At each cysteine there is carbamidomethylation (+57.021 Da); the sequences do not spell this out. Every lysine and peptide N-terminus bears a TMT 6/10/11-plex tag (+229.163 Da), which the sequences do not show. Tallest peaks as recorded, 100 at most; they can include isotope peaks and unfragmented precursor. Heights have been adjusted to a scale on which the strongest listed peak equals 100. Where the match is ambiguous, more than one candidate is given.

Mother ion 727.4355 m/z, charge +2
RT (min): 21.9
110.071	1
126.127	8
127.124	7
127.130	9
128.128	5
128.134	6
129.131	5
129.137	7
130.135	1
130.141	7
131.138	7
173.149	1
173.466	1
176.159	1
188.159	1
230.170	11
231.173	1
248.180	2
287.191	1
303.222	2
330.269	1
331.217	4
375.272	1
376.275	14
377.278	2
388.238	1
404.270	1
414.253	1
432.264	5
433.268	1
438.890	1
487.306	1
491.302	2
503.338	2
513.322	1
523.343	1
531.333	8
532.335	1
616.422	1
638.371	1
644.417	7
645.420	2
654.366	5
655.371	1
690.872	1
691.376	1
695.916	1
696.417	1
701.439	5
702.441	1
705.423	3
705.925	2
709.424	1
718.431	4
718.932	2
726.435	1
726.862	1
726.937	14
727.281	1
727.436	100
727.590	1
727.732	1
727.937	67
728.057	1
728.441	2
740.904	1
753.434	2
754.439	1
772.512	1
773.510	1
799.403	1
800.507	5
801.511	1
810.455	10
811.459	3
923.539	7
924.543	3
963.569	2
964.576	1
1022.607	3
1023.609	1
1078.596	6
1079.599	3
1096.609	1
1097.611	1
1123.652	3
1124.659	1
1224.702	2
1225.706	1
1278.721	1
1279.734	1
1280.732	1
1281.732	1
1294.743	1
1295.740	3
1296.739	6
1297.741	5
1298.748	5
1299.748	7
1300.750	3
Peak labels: 376.275 y1 +K, 491.302 y2 +D, 654.366 y3 +Y, 753.434 y4 +V, 810.455 y5 +G, 923.539 y6 +L, 1022.607 y7 +V, 1123.652 y8 +T, 331.217 b1 +T, 432.264 b2 +T, 531.333 b3 +V, 644.417 b4 +L, 701.439 b5 +G, 800.507 b6 +V, 963.569 b7 +Y, 1078.596 b8 +D, 414.253 b2-H2O, 513.322 b3-H2O, 303.222 a1, 404.270 a2, 503.338 a3, 616.422 a4, 772.512 a6, 718.431 precursor-H2O²⁺, 727.436 precursor²⁺, 230.170 tag ion, 126.127 reporter ion, 127.124 reporter ion, 127.130 reporter ion, 128.128 reporter ion, 128.134 reporter ion, 129.131 reporter ion, 129.137 reporter ion, 130.135 reporter ion, 130.141 reporter ion, 131.138 reporter ion, 231.173 tag ion 13C, 377.278 y1 13C, 433.268 b2 13C, 532.335 b3 13C, 645.420 b4 13C, 655.371 y3 13C, 702.441 b5 13C, 718.932 precursor-H2O²⁺ 13C, 727.937 precursor²⁺ 13C, 728.441 precursor²⁺ 13C2, 754.439 y4 13C, 773.510 a6 13C, 801.511 b6 13C, 811.459 y5 13C, 924.543 y6 13C, 964.576 b7 13C, 1023.609 y7 13C, 1079.599 b8 13C, 1124.659 y8 13C
Putative peptide: TTVLGVYDK (confident, 99%)
PTMs: only the fixed ones | Elemental formula: C61[13C]8H114N12[15N]2O19 | Error: -2.0 ppm | Cleavages seen: 8 of 8 | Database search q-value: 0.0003 | Protein: Uncharacterized protein (CTHT_0073170, G0SHS2) | Protein positions: 115-123

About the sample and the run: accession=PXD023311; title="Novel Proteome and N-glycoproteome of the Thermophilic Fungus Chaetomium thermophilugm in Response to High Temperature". Source organism: Thermochaetoides thermophila. The proteins were cleaved with trypsin. Spectra from Q Exactive Plus, fragmentation method HCD.